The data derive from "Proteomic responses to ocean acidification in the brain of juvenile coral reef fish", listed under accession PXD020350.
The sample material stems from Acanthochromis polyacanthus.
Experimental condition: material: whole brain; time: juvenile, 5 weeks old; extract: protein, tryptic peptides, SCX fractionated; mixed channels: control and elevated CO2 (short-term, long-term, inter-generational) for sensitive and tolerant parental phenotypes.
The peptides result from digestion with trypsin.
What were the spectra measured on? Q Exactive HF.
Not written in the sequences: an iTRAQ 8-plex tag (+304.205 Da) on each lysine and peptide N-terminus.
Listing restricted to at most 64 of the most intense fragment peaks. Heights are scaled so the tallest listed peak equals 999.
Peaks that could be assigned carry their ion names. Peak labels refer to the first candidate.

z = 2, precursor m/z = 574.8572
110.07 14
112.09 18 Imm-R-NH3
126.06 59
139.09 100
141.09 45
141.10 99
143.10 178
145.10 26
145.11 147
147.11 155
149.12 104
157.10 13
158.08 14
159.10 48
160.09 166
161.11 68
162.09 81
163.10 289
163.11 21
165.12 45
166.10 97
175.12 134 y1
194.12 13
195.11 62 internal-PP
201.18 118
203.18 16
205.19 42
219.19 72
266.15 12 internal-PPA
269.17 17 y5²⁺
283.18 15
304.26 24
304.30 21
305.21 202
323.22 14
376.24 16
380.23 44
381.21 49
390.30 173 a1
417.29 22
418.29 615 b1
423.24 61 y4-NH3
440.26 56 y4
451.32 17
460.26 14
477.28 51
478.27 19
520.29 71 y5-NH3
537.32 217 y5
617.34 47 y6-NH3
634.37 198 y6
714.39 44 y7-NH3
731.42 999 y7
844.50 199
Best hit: LPPPPPAR [very high]
Calculated mass: 1147.7020 Da; Mass error: -1.9 ppm; Bonds covered: 5 of 7; Residues the ladder does not order: P5-A7